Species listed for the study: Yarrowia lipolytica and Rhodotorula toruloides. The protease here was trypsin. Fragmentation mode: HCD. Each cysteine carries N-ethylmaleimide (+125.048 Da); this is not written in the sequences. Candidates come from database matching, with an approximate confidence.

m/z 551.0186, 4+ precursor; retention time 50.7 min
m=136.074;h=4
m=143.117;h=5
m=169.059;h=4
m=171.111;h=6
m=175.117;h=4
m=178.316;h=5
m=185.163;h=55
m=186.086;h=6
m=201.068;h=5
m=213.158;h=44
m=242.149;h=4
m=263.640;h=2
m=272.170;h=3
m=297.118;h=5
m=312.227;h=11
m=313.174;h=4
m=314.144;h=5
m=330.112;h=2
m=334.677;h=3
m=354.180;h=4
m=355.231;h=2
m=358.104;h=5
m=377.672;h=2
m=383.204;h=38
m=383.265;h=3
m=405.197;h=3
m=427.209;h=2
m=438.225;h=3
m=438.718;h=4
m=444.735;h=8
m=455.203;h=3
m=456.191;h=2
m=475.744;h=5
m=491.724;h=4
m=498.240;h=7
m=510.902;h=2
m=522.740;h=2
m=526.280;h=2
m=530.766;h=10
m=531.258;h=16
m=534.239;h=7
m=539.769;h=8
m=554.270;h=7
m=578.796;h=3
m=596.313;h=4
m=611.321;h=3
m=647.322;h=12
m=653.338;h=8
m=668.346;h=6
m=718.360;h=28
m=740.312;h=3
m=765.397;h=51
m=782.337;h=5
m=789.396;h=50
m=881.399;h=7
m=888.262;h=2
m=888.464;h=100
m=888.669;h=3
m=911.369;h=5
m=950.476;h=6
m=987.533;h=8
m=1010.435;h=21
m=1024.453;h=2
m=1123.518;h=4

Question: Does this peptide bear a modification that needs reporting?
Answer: No modifications to list.

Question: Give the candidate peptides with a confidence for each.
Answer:
1. GPHYVVCELQGQPGIDHAR, high

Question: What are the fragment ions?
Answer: Y immonium at 136.074, y1 at 175.117, QGQ internal at 314.144, y6²⁺ at 334.677, y7²⁺ at 383.204, a4 at 427.209, y8-H2O²⁺ at 438.225, y8-NH3²⁺ at 438.718, b4 at 455.203, y9²⁺ at 475.744, y4 at 498.240, y10-H2O²⁺ at 530.766, y10-NH3²⁺ at 531.258, y10²⁺ at 539.769, b5 at 554.270, y11²⁺ at 596.313, y5 at 611.321, b6 at 653.338, y6 at 668.346, y7 at 765.397, b7 at 881.399, y9 at 950.476, b8 at 1010.435, b9 at 1123.518
Likely also present: LVVAAIEEEK, 2+, precursor 550.81. Ions: b2 at 213.158, b3 at 312.227, b4 at 383.265, y3 at 405.197, y4 at 534.239, y5 at 647.322, y6 at 718.360, y7 at 789.396, y8 at 888.464, y9 at 987.533